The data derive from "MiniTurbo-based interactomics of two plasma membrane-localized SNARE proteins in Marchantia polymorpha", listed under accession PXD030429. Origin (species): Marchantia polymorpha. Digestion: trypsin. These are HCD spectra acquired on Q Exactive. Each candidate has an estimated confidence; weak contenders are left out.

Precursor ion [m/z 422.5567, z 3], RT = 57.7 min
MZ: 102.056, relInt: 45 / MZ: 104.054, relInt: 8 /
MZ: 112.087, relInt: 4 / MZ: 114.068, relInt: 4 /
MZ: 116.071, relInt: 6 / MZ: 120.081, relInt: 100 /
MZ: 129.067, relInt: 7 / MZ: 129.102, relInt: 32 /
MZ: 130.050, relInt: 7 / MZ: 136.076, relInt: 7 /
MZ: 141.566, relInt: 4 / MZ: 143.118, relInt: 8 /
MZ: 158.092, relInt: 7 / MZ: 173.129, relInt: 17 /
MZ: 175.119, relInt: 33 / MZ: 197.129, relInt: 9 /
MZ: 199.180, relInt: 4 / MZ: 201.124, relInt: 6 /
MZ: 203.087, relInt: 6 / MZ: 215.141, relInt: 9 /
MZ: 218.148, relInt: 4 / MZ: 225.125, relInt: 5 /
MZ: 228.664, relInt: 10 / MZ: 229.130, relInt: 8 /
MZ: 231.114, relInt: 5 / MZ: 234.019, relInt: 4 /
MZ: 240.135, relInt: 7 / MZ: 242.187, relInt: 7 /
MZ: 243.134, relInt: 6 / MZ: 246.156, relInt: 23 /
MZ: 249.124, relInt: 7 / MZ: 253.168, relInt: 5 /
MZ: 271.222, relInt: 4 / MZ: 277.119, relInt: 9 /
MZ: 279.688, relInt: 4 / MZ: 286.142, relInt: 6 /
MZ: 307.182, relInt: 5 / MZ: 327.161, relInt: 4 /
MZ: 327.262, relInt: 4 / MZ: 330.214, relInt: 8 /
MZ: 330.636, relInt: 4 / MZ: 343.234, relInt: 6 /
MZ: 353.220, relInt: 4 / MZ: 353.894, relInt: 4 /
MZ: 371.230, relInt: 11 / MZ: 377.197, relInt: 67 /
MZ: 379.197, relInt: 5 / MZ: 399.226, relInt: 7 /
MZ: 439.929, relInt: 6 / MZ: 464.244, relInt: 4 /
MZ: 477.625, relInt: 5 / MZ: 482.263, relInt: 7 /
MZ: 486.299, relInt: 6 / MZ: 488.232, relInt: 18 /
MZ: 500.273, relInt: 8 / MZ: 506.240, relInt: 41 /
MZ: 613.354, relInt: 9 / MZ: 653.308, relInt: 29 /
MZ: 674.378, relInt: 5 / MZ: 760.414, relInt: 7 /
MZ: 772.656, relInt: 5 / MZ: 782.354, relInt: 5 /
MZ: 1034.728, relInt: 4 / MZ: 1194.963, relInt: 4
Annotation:
- 102.056: imm E
- 104.054: imm M
- 112.087: imm R-NH3
- 120.081: imm F
- 158.092: y1-NH3+
- 175.119: y1+
- 203.087: int MA
- 215.141: int EI-CO
- 225.125: int EI-H2O
- 229.130: y2-NH3+
- 242.187: b2+
- 243.134: int EI
- 246.156: y2+
- 249.124: int EF-CO
- 277.119: int EF
- 307.182: b5++
- 327.161: y5++
- 343.234: a3+
- 353.220: b3-H2O+
- 371.230: b3+
- 377.197: y3+
- 488.232: y4-H2O+
- 500.273: int KEIE
- 506.240: y4+
- 613.354: b5+
- 653.308: y5+
- 782.354: y6+
Candidate: IKEIEFEMAR, 0.99
Molecular formula: C56H92N14O17S
Calculated monoisotopic mass: 1264.6486 Da
Share of listed intensity explained: 67%
Cleavages seen: 8 of 9
Observed mass: 1264.648 Da
Residues whose order the peaks leave open: I1-K2